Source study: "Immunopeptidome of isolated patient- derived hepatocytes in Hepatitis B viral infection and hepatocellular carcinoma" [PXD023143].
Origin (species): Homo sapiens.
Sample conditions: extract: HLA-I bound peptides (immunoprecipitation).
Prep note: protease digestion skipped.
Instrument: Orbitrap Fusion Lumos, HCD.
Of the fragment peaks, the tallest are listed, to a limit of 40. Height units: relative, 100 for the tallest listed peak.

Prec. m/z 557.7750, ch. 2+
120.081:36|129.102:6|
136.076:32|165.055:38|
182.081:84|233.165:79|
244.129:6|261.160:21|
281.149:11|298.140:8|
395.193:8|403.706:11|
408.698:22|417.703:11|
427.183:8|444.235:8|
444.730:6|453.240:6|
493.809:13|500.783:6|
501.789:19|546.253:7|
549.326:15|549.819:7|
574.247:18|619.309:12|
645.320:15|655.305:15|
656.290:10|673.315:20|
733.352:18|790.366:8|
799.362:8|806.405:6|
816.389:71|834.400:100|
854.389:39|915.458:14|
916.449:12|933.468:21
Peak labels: 120.081 [imm F], 136.076 [imm Y], 182.081 [y_1], 233.165 [a_2], 244.129 [b_4-NH3²⁺], 261.160 [b_2], 281.149 [y_2], 408.698 [b_7-H2O²⁺], 417.703 [b_7²⁺], 619.309 [b_5], 733.352 [b_6], 806.405 [a_7], 816.389 [b_7-H2O], 834.400 [b_7], 854.389 [y_7], 915.458 [b_8-H2O], 916.449 [b_8-NH3], 933.468 [b_8]
Candidate sequences: {"FIDKDNTVY": "high"}
Mods: none
Formula: C51H75N11O17
Precursor error: +1.1 ppm
Explained intensity: 69%
Organism: Homo sapiens
Neutral mass: 1113.535 Da
Stretches of unproven order: F1-I2, D3-D5